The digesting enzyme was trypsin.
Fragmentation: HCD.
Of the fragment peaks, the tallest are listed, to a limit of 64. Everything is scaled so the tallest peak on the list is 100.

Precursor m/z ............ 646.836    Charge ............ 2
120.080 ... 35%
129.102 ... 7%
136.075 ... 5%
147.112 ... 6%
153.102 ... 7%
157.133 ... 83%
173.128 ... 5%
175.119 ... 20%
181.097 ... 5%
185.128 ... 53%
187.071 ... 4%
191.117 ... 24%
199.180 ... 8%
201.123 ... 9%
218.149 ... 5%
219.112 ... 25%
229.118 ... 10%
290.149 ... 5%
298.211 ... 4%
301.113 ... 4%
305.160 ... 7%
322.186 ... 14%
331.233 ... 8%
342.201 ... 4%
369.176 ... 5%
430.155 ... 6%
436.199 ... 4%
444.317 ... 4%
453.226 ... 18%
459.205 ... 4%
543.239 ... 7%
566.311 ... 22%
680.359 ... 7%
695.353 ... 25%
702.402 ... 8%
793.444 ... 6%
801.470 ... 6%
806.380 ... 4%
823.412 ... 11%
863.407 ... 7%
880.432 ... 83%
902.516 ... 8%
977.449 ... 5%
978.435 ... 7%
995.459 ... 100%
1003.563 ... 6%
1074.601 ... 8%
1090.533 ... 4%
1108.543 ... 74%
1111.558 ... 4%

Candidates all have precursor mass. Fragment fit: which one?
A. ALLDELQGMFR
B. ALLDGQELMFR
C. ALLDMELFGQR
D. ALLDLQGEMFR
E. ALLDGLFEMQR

Answer: B (ALLDGQELMFR).

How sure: 99%
Ion assignments:
* 120.080 = immonium F
* 157.133 = a2+
* 175.119 = y1+
* 185.128 = b2+
* 201.123 = internal LD-CO
* 229.118 = internal LD
* 298.211 = b3+
* 301.113 = internal DGQ
* 305.160 = y2-NH3+
* 322.186 = y2+
* 342.201 = internal LLD
* 430.155 = internal DGQE
* 436.199 = y3-NH3+
* 453.226 = y3+
* 566.311 = y4+
* 695.353 = y5+
* 806.380 = y6-NH3+
* 823.412 = y6+
* 863.407 = y7-NH3+
* 880.432 = y7+
* 977.449 = y8-H2O+
* 978.435 = y8-NH3+
* 995.459 = y8+
* 1090.533 = y9-H2O+
* 1108.543 = y9+